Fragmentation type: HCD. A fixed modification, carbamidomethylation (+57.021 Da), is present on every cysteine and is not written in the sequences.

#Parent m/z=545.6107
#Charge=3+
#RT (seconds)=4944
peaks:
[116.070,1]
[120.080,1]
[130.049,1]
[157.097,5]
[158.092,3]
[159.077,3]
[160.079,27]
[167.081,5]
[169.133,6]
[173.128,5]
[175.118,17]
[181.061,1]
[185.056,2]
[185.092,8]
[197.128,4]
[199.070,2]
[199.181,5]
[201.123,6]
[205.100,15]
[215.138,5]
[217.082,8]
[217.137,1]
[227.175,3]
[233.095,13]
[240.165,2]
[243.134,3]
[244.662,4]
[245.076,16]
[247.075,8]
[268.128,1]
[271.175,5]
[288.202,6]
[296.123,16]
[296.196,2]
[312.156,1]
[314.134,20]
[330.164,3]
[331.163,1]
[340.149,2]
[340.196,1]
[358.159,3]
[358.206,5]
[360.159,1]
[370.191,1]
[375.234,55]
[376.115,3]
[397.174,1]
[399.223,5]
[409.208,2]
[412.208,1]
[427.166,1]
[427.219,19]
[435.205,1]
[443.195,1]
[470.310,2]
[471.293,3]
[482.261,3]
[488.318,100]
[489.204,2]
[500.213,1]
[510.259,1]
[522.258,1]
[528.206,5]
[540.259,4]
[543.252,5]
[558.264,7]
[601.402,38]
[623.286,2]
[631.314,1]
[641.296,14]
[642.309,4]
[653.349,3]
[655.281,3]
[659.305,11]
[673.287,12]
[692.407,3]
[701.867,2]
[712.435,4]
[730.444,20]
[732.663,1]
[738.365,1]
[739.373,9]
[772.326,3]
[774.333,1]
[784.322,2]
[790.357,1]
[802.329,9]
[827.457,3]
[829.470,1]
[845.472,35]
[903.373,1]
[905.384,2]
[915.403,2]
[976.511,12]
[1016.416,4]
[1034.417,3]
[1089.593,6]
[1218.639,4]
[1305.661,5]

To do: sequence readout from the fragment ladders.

Precursor (3+) at m/z 545.6107: neutral mass 1633.810 Da.

y ions in order from the C-terminus, measured from water plus a proton (19.018):
y1 175.118: +156.100 = R
y2 288.202: +113.084 = L/I
y3 375.234: +87.032 = S
y4 488.318: +113.084 = L/I
y5 601.402: +113.084 = L/I
y6 730.444: +129.042 = E
y7 845.472: +115.028 = D
y8 976.511: +131.039 = M
y9 1089.593: +113.082 = L/I
y10 1218.639: +129.046 = E
y11 1305.661: +87.022 = S
Whole peptide (MH+) minus the last y ion: 329.16 = residues left unassigned

b series (read from the N-terminus; start 1.007, a proton):
b2 233.095: +232.088 = a gap that fits M + T (order open)
b? 659.305: +426.210 = residues left unassigned
b? 1034.417: +375.112 = residues left unassigned

b 233.095 plus y 1305.661 differs from the neutral mass plus two protons by 97.07 = P

Partial sequence: <232.088>PSELMDELLSLR. L is written for L/I.

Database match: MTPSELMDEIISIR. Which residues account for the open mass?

MT accounts for the 232.088 gap (calc. 232.088).
Calculated mass 1633.806 Da; observed 1633.810 Da.

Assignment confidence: 0.99
Interpreted peaks: 175.118: y1+, 288.202: y2+, 375.234: y3+, 488.318: y4+, 244.662: y4++, 601.402: y5+, 730.444: y6+, 845.472: y7+, 976.511: y8+, 1089.593: y9+, 1218.639: y10+, 1305.661: y11+, 701.867: y12++, 233.095: b2+, 659.305: b6+, 1034.417: b9+, 158.092: y1-NH3+, 271.175: y2-NH3+, 358.206: y3-NH3+, 470.310: y4-H2O+, 471.293: y4-NH3+, 712.435: y6-H2O+, 827.457: y7-H2O+, 528.206: b5-H2O+, 641.296: b6-H2O+, 205.100: a2+, 631.314: a6+, 157.097: internal PS-CO, 167.081: internal PS-H2O, 173.128: internal IS-CO, 185.092: internal PS, 199.070: internal SE-H2O, 199.181: internal II-CO, 201.123: internal IS, 215.138: internal EL-CO, 217.082: internal SE, 227.175: internal II, 243.134: internal EL, 245.076: internal DE, 247.075: internal MD, 296.123: internal PSE-H2O, 312.156: internal SEL-H2O, 314.134: internal PSE, 330.164: internal SEL, 340.149: internal DEI-H2O, 358.159: internal DEI, 360.159: internal LMD, 376.115: internal MDE, 427.219: internal PSEL, 489.204: internal ELMD, 673.287: internal PSELMD